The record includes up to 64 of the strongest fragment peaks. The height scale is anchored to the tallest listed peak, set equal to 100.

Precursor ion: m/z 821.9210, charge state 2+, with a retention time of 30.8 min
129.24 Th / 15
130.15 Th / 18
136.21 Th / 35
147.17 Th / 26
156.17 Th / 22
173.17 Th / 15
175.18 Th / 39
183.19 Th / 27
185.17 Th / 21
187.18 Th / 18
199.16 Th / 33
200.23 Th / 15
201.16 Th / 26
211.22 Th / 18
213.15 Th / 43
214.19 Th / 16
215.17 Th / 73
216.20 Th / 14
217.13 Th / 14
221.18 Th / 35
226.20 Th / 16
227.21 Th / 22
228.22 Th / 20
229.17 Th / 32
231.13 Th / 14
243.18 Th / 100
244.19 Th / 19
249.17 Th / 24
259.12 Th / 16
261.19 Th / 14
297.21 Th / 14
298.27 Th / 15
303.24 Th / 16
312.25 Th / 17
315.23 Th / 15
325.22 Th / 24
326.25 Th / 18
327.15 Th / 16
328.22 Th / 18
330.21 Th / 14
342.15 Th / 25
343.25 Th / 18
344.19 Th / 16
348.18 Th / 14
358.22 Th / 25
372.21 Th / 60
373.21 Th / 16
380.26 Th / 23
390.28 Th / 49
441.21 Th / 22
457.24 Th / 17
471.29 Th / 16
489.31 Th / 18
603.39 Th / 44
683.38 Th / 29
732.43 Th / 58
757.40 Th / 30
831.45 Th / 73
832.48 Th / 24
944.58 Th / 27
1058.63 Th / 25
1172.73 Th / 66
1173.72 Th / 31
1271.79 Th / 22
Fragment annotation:
y1 +R: 175.18
y2 +Q: 303.24
y3 +S: 390.28
y4 +V: 489.31
y5 +N: 603.39
y6 +E: 732.43
y7 +V: 831.45
y8 +L: 944.58
y9 +N: 1058.63
y10 +N: 1172.73
y11 +V: 1271.79
b2 +LE: 243.18
b3 +E: 372.21
b4 +V: 471.29
a2: 215.17
y7 isotope: 832.48
y10 isotope: 1173.72
Proposed peptide: LEEVNNLVENVSQR
Confidence in the match: 99%
Modified residues: none
Theoretical neutral mass: 1641.8322 Da
Explained intensity: 43%
Bonds covered: 12 of 13
Order not fixed by the main ion series: L1-E2

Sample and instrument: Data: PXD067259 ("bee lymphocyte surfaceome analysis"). The material is from Apis mellifera. The study maps the cell surface proteome (surfaceome) of honey bee hemocytes to catalogue proteins that mediate immune cell interactions. Hemocytes were shaved with trypsin to release surface peptides, which were analysed by shotgun proteomics alongside transcriptomics. Conditions of this sample: material: hemocytes; extract: cell-surface tryptic shaving peptides. Proteins were cut into peptides with trypsin. Instrument and fragmentation method: Orbitrap Exploris 240, HCD. MS2 resolution: low (0.5 m/z tolerance).